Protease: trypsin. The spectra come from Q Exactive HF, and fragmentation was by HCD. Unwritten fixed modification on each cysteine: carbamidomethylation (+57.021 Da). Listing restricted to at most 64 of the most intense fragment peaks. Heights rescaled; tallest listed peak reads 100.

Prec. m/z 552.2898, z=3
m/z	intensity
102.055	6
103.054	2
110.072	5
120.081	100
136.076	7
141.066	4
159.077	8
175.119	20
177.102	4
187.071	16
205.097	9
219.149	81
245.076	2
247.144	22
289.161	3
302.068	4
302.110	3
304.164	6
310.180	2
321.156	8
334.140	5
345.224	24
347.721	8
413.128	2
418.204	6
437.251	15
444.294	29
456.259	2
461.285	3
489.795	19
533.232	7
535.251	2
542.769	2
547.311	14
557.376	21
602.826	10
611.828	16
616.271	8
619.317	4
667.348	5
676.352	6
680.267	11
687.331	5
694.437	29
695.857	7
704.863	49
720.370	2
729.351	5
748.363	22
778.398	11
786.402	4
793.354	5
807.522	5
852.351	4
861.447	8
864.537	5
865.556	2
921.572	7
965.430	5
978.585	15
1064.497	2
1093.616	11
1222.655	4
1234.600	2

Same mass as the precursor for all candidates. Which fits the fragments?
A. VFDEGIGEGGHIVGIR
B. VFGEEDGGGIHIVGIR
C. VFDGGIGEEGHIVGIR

(B)

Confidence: secure
Ion assignments: [(102.055, "immonium E"), (110.072, "immonium H"), (120.081, "immonium F"), (159.077, "int GE-28"), (175.119, "y1"), (177.102, "int FG-28"), (187.071, "int GE"), (205.097, "int FG"), (219.149, "a2"), (245.076, "int ED"), (247.144, "b2"), (304.164, "b3"), (334.140, "int FGE"), (345.224, "y3"), (347.721, "y6^2"), (444.294, "y4"), (461.285, "y9^2"), (489.795, "y10^2"), (547.311, "y11^2"), (557.376, "y5"), (602.826, "y12-18^2"), (611.828, "y12^2"), (667.348, "y13-18^2"), (676.352, "y13^2"), (694.437, "y6"), (695.857, "y14-18^2"), (704.863, "y14^2"), (778.398, "y15^2"), (807.522, "y7"), (864.537, "y8"), (921.572, "y9"), (978.585, "y10"), (1093.616, "y11"), (1222.655, "y12")]